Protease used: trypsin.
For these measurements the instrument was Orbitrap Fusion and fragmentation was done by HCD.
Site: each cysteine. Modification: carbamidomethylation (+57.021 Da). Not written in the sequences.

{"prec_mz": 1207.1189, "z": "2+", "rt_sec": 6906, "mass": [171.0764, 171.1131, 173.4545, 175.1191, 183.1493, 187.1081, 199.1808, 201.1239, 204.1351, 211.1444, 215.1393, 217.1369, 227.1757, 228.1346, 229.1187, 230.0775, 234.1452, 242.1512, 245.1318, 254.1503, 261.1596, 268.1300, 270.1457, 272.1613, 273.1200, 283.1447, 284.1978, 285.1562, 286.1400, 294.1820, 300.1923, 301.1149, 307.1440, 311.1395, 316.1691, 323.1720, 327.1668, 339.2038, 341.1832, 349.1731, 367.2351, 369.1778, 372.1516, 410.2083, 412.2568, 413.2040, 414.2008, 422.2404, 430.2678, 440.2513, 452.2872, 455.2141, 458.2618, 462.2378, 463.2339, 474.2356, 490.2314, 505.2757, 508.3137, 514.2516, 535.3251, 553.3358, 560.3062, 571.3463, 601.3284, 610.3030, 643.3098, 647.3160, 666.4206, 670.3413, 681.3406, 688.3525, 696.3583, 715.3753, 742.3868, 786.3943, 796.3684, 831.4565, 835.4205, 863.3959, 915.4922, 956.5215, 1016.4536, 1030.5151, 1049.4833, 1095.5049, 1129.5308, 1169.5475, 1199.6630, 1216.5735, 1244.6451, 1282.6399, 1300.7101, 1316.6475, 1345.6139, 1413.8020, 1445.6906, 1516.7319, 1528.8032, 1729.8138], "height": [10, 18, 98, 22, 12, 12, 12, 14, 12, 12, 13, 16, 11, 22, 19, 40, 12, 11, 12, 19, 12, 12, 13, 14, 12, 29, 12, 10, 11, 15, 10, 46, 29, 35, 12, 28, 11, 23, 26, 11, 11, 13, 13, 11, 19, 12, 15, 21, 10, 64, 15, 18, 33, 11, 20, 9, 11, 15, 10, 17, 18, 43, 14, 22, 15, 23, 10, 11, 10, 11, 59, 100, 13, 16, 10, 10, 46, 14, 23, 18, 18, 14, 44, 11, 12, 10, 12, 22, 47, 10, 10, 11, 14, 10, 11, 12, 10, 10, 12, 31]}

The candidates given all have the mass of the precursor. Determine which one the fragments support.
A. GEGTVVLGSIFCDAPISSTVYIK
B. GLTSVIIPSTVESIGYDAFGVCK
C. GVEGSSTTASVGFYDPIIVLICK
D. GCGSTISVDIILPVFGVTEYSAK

GLTSVIIPSTVESIGYDAFGVCK, labeled B. b and y ions matched in the spectrum: 0 for A, 14 for B, 2 for C and 0 for D.

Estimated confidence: 0.99
Interpreted peaks: 171.1131 is b2; 254.1503 is b3-18; 268.1300 is int PST-18; 272.1613 is b3; 286.1400 is int PST; 300.1923 is int SVI; 307.1440 is y2; 341.1832 is b4-18; 430.2678 is a5; 440.2513 is b5-18; 458.2618 is b5; 463.2339 is y4; 514.2516 is int PSTVE; 553.3358 is b6-18; 571.3463 is b6; 610.3030 is y5; 666.4206 is b7-18; 681.3406 is y6; 796.3684 is y7; 1016.4536 is y9; 1129.5308 is y10; 1216.5735 is y11; 1345.6139 is y12; 1729.8138 is y16